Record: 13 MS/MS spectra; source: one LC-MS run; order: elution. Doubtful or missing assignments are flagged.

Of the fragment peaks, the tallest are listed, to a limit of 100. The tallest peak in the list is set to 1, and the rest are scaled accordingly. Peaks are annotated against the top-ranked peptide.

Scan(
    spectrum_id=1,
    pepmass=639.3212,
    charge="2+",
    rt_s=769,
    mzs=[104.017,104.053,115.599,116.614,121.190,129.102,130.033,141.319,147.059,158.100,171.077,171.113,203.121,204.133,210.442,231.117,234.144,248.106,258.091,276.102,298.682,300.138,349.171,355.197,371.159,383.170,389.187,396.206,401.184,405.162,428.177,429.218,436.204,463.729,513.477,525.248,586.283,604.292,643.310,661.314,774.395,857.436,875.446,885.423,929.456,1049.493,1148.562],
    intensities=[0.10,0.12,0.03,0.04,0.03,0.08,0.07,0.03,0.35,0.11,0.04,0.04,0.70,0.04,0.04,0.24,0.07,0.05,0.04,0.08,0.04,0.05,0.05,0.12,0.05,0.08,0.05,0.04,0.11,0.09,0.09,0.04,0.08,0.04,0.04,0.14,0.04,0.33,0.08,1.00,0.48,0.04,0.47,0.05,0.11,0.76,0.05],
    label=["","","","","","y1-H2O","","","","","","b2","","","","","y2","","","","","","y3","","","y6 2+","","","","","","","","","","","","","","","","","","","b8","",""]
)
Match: VAKVDEWTDSK - highly likely, 90%
Molecular formula: C56H88N14O20; Mass error: -1.6 ppm; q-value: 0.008; Measured neutral mass: 1276.628 Da; Order taken from the database: V1-A2, K3-D5, E6-T8, S10-K11

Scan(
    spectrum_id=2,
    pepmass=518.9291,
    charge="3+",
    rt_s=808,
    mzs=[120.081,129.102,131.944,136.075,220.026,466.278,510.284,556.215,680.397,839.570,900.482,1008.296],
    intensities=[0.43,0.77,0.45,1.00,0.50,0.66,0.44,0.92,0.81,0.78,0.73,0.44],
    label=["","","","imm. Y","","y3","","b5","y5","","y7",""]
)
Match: HMGTEVGYTIYKR - highly likely, 90%
Molecular formula: C69H107N19O20S; Mass error: -0.4 ppm; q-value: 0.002; Measured neutral mass: 1553.765 Da; Order taken from the database: H1-E5, G7-Y8, T9-I10, Y11-R13

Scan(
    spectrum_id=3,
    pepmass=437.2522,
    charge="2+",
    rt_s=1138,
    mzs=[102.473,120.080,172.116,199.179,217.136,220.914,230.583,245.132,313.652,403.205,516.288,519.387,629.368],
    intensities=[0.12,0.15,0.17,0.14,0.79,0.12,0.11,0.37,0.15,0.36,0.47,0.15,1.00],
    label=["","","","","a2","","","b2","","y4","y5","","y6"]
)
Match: MILIGNGR - highly likely, 90%
Molecular formula: C37H68N12O10S; Mass error: -0.4 ppm; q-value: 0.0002; Measured neutral mass: 872.490 Da; Order taken from the database: M1-I2, G5-R8

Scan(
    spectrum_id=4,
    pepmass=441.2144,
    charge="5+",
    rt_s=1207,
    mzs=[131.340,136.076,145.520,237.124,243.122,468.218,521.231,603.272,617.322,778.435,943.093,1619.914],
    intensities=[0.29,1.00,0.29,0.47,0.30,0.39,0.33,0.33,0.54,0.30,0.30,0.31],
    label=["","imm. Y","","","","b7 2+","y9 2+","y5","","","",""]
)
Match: YYKEHVDILDVSHPTDDR - about even, 60%
Measured neutral mass: 2201.036 Da

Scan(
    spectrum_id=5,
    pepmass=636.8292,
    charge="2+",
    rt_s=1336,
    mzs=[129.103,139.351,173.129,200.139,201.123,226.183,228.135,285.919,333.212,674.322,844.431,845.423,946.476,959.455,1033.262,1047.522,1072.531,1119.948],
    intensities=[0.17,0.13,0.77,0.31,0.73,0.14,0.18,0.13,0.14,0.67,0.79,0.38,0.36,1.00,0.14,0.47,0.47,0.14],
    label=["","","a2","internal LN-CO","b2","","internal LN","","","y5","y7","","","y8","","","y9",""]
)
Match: SLLDGLNEQQR - highly likely, 90%
Molecular formula: C52H89N17O20; Mass error: -2.5 ppm; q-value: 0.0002; Measured neutral mass: 1271.644 Da; Order taken from the database: S1-L2, G5-L6, N7-R11

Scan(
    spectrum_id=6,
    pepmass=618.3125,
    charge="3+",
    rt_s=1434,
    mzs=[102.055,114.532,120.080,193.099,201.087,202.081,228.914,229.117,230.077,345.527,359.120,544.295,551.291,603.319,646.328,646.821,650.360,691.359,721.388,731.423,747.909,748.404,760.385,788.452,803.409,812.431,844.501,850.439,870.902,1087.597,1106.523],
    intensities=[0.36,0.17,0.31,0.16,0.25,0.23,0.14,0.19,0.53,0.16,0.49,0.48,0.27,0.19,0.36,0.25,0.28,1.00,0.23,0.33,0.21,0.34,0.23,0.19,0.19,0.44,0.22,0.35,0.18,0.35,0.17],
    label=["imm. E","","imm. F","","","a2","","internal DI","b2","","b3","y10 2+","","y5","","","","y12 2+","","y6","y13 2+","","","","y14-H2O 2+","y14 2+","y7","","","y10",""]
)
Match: NDELFFGADIKDNAKR - highly likely, 90%
Molecular formula: C81H125N23O27; Mass error: +2.2 ppm; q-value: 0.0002; Measured neutral mass: 1851.916 Da; Order taken from the database: N1-D2, G7-D9, D12-R16

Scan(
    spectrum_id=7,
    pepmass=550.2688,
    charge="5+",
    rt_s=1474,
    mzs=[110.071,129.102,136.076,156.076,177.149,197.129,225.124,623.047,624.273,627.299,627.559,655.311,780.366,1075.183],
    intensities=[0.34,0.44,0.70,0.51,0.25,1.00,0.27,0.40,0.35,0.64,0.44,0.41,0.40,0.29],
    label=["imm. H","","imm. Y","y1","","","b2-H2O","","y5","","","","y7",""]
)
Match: ELDEAHILPHGGDQVNNKGVYGFTH - about even, 60%
Measured neutral mass: 2746.308 Da

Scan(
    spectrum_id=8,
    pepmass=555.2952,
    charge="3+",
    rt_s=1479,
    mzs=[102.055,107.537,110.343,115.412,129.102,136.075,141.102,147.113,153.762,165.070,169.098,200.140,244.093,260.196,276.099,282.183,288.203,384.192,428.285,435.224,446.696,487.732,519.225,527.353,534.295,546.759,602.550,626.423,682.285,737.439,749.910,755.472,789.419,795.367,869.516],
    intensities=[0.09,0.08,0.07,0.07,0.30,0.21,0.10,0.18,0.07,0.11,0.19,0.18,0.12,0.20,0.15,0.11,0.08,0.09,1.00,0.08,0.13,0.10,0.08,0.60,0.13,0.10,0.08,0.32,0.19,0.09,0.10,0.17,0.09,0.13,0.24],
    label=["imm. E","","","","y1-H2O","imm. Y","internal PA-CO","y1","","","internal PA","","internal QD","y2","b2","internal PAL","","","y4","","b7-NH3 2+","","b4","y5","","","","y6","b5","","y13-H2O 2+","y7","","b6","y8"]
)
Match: M[+15.9949]QDKYLNEVVPALK - almost certain, 99%
Molecular formula: C74H122N18O23S; Mass error: -0.8 ppm; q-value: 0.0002; Measured neutral mass: 1662.864 Da; Order taken from the database: M1-Q2, D3-K4, P11-A12

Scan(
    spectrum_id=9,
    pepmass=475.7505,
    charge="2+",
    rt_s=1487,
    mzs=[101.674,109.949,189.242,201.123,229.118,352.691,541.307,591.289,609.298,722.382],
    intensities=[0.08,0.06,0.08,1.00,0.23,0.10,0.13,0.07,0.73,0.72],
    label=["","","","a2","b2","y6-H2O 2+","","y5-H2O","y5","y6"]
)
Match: DILGTEFR - highly likely, 90%
Molecular formula: C42H67N11O14; Mass error: -0.5 ppm; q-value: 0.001; Measured neutral mass: 949.486 Da; Order taken from the database: D1-I2, G4-R8

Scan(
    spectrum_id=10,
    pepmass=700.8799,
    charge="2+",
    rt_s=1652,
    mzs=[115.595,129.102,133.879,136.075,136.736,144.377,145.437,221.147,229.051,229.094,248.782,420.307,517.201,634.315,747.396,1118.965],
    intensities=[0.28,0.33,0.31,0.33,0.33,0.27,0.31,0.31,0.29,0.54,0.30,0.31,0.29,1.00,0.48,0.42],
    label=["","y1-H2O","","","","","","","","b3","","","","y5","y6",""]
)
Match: NGGVNVIIPENFK - highly likely, 90%
Molecular formula: C63H101N17O19; Mass error: -0.5 ppm; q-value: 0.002; Measured neutral mass: 1399.745 Da; Order taken from the database: N1-G3, V4-I7, P9-K13

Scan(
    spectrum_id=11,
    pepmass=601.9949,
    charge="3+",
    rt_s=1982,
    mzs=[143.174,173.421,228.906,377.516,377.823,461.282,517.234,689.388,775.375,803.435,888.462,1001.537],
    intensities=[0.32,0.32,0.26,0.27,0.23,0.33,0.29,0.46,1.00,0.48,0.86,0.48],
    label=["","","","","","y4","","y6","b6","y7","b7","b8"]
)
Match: NLRFEDLLNLDSARK - highly likely, 90%
Molecular formula: C78H130N24O25; Mass error: -0.6 ppm; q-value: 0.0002; Measured neutral mass: 1802.963 Da; Order taken from the database: N1-D6, L10-D11, S12-K15

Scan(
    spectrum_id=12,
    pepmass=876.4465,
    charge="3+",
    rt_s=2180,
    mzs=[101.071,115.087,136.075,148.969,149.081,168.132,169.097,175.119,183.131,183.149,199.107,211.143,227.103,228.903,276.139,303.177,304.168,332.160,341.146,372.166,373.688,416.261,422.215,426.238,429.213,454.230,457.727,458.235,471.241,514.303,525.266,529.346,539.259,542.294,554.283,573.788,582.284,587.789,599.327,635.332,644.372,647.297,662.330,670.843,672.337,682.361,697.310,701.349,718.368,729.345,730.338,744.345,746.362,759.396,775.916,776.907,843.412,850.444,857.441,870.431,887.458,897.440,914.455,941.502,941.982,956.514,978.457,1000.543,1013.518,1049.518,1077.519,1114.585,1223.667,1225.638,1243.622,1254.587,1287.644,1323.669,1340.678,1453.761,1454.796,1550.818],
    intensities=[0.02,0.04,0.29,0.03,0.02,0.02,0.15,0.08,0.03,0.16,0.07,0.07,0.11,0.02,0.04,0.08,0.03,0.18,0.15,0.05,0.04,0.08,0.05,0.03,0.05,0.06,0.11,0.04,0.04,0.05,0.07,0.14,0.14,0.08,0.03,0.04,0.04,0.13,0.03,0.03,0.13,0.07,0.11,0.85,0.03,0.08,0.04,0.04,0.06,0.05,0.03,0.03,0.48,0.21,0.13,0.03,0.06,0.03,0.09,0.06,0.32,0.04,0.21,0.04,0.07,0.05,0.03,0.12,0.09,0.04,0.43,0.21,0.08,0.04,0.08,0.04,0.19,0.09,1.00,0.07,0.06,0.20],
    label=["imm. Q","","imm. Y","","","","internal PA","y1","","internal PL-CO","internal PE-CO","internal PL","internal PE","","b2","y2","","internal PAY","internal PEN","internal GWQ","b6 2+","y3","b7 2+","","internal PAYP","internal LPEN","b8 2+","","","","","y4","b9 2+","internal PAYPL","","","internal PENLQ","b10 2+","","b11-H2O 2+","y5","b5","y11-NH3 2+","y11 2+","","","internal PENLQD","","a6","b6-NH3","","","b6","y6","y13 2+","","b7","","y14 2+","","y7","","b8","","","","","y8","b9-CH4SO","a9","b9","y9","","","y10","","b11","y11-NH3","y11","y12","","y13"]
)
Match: M[+15.9949]KGWQVPAYPLPENLQDDIIQR - almost certain, 99%
Molecular formula: C118H183N31O35S; Mass error: -1.4 ppm; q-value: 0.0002; Measured neutral mass: 2626.318 Da; Order taken from the database: M1-K2, G3-Q5

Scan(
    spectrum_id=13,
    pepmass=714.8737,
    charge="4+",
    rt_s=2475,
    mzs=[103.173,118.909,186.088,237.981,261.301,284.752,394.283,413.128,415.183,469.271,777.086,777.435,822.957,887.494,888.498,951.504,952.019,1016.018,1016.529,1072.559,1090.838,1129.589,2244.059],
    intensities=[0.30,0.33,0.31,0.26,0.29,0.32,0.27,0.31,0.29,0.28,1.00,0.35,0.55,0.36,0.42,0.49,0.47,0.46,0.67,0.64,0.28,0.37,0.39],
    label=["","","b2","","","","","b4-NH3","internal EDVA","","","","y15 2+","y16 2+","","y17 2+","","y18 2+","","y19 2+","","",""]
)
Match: ANEDVALIEQETAEKVQSSVAAIERR - about even, 60%
Measured neutral mass: 2855.466 Da

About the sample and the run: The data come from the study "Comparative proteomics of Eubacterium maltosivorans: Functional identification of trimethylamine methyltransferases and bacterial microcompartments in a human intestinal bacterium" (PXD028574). The sample material stems from Eubacterium maltosivorans. Recorded for this sample: material: cells; medium: basal medium with 2.5 g/L peptone and 2.5 g/L yeast extract; time: late exponential phase. Proteolysis was carried out with trypsin. Mass spectrometer: Orbitrap Exploris 480. Fragmentation method: HCD.